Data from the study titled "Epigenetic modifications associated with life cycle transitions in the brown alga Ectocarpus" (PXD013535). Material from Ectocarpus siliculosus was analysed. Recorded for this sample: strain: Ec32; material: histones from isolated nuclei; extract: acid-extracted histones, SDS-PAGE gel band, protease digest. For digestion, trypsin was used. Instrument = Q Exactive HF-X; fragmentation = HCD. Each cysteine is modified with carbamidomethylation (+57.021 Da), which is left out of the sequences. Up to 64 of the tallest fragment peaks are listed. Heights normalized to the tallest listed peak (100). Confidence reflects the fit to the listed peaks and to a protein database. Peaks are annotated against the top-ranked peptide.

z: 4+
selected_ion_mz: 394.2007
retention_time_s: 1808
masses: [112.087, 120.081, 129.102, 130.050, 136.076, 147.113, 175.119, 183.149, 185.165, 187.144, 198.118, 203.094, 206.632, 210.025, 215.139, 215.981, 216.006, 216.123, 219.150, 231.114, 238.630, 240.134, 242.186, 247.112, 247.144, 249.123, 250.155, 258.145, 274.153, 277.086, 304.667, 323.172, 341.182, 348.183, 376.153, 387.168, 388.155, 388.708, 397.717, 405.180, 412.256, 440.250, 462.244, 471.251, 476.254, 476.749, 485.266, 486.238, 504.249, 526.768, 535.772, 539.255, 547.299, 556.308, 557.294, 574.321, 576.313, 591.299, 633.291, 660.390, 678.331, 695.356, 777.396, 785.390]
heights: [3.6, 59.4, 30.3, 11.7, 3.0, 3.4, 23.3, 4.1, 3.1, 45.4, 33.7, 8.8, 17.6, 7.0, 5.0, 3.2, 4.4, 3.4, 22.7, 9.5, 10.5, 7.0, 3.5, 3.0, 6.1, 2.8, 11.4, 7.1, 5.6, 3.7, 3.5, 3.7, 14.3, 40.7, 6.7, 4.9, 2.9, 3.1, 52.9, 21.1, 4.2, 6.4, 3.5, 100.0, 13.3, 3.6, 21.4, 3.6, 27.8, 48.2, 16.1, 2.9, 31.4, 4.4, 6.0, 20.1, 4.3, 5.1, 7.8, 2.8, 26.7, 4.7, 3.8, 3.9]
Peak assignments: y1+ +R 175.119; y4++ +NYR 304.667; y5+ +S 695.356; y5++ 348.183; y6++ +V 397.717; y7++ +F 471.251; y8++ +E 535.772; b2+ +KE 258.145; b3+ +M(ox) 405.180; b3++ 203.094; b4+ +V 504.249; b5+ +E 633.291; y4-NH3+ 591.299; y5-NH3+ 678.331; y6-NH3+ 777.396; y6-H2O++ 388.708; y7-H2O++ 462.244; y8-H2O++ 526.768; b2-H2O+ 240.134; b3-CH4SO+ 341.182; b3-H2O+ 387.168; b3-NH3+ 388.155; b4-CH4SO+ 440.250; b4-H2O+ 486.238; a4+ 476.254; int. FV-CO 219.150; int. M(ox)V 247.112; int. FV 247.144; int. EM(ox) 277.086; int. EM(ox)V 376.153; imm. R-NH3 112.087; imm. F 120.081; imm. Y 136.076
Candidates: {"KEM(ox)VEFVSNYRR": 0.99}
Formula: C68H108N20O21S | Precursor mass error: +1.2 ppm | Backbone bonds with an ion: 8 of 11 | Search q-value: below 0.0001 | Protein match: Photosystem II 11 kDa protein (PSB, D8LJ72) | Location: 139-150 | Order not shown by the fragments: K1-E2, N9-R11